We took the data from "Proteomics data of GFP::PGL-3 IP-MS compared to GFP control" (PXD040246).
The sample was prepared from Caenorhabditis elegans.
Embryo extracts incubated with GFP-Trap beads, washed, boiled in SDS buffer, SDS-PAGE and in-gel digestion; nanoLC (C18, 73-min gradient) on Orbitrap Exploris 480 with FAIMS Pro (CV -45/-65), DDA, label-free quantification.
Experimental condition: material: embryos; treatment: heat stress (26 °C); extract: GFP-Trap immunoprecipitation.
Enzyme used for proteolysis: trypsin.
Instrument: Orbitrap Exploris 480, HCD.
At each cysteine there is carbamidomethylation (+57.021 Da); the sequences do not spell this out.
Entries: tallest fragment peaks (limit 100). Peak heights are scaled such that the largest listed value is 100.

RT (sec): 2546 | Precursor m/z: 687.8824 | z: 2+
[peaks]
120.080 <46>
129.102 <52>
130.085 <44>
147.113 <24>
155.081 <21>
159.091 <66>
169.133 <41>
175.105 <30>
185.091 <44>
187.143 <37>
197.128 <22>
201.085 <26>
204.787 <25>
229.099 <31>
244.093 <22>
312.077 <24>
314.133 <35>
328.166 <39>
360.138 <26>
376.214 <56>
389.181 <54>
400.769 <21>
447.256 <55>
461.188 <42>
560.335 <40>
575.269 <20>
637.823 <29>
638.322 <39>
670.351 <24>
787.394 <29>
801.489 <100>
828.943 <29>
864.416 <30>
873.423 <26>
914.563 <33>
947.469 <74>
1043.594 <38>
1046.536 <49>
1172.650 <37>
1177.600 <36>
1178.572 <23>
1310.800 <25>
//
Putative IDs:
1) TTEEILQLATQK | probable
Error: +7.3 ppm | Bond coverage: 8 of 11 | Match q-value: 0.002 | From protein: Pre-mRNA-processing factor 6 (prp-6, Q9GRZ2) | Order not shown by the fragments: L6-Q7, T10-Q11
Fragment annotation:
- y1, 147.113
- y3, 376.214
- y4, 447.256
- y5, 560.335
- y7, 801.489
- y8, 914.563
- y9, 1043.594
- y10, 1172.650
- b4, 461.188
- y1-H2O, 129.102
- y1-NH3, 130.085
- b2-H2O, 185.091
- b3-H2O, 314.133
- a2, 175.105
- int. TEE, 360.138